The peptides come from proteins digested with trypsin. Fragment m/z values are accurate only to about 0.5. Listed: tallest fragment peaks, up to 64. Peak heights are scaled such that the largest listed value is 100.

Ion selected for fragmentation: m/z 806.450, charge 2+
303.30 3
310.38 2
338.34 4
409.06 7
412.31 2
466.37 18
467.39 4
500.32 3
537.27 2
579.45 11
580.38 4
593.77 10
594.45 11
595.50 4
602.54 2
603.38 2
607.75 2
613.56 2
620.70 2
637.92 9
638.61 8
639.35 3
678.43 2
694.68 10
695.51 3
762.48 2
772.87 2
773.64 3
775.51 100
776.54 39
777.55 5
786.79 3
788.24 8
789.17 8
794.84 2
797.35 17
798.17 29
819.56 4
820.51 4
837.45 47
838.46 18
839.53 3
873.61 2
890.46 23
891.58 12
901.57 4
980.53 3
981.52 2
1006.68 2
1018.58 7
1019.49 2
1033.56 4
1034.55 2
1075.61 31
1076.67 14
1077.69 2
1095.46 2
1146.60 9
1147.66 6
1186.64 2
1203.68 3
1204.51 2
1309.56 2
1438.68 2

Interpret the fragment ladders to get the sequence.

With a charge of 2+, the precursor at m/z 806.450 amounts to 1610.885 Da as a neutral molecule.

y series | from C-terminus | start H2O + H+ (19.018):
y2 303.30: +284.28 = a mass that would fit F + H, or H + M(+15.99), or K/Q + R
y3 466.37: +163.07 = Y
y4 579.45: +113.08 = L/I
y5 678.43: +98.98 = V
y6 775.51: +97.08 = P
y7 890.46: +114.95 = D
y8 1018.58: +128.12 = K/Q
y9 1075.61: +57.03 = G
y10 1203.68: +128.07 = K/Q
MH+ exceeds the last y ion by 408.21, corresponding to a gap, not read here

b ions: N-terminus first, starting mass one proton (1.007):
b? 338.34: +337.33 = a gap, not read here
b? 409.06: +70.72 = A
b? 537.27: +128.21 = K/Q
b? 594.45: +57.18 = G
b? 837.45: +243.00 = a mass that would fit D + K/Q, or E + N, or G + W, or R + S
b? 1033.56: +196.11 = a mass that would fit P + V
b? 1146.60: +113.04 = L/I
From the end of the b ladder to the whole peptide (MH+, less water): 447.28 = a gap, not read here

Sequence with mass gaps: (337.33 Da)A(K/Q)G(K/Q)DPVLY(284.28 Da). L = Leu or Ile.

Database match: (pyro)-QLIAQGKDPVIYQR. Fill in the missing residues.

(pyro)-QLI weighs 337.200, for the gap of 337.33.
QR weighs 284.160, for the gap of 284.28.
Calculated mass 1610.878 Da; observed 1610.885 Da.

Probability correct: 99%
Identified fragments:
- y2+, 303.30
- a3+, 310.38
- b3+, 338.34
- b4+, 409.06
- y3+, 466.37
- y3+ M+1, 467.39
- b5+, 537.27
- y4+, 579.45
- y4+ M+1, 580.38
- b6+, 594.45
- b6+ M+1, 595.50
- y10++, 602.54
- y11++, 637.92
- y5+, 678.43
- y12++, 694.68
- y6+, 775.51
- y6+ M+1, 776.54
- precursor-H2O++, 797.35
- b8-H2O+, 819.56
- b8+, 837.45
- b8+ M+1, 838.46
- y7+, 890.46
- y7+ M+1, 891.58
- y8+, 1018.58
- y8+ M+1, 1019.49
- b10+, 1033.56
- b10+ M+1, 1034.55
- y9+, 1075.61
- y9+ M+1, 1076.67
- b11+, 1146.60
- b11+ M+1, 1147.66
- y10-NH3+, 1186.64
- y10+, 1203.68
- y10+ M+1, 1204.51